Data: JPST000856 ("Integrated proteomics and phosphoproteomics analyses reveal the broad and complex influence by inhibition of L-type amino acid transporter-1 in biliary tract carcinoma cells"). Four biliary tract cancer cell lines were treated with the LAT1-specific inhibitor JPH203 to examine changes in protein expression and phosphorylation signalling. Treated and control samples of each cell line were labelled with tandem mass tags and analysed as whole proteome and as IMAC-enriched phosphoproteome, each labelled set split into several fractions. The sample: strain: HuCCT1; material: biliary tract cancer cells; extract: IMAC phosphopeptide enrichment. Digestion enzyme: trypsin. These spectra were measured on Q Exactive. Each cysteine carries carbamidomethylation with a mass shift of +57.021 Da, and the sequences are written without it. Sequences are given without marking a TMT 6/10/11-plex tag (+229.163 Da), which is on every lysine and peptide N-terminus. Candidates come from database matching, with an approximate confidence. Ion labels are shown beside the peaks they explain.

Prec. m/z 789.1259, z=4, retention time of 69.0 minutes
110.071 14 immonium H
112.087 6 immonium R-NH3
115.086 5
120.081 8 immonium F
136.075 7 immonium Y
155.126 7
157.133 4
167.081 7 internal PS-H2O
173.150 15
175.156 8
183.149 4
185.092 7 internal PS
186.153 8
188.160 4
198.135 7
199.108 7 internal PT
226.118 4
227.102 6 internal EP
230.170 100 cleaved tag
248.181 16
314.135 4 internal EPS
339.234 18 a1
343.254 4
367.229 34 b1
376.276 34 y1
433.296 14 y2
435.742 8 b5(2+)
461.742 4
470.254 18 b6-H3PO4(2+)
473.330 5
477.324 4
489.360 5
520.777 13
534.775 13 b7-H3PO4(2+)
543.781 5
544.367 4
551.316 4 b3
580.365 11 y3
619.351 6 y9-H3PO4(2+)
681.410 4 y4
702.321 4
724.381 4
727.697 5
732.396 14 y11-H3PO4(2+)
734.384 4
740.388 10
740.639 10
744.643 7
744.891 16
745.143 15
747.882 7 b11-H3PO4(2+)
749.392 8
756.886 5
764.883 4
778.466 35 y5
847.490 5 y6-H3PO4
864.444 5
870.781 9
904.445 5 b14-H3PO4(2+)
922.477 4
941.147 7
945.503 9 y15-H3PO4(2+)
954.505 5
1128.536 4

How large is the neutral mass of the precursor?
By the relation M = (m/z − 1.00728) × 4, M is 3152.474 Da.

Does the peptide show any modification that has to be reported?
Yes, list phosphorylation on S6 and phosphorylation on S17.

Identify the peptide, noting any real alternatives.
{"HPSYRS[Phospho]EPSLEPESFRS[Phospho]PTFGK": 0.90}

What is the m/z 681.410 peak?
The peak at m/z 681.410 belongs to y4, i.e. the last 4 residues (TFGK), charge 1+.

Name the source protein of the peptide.
Palmitoyltransferase ZDHHC5 (ZDHHC5, Q9C0B5), residues 393 to 414.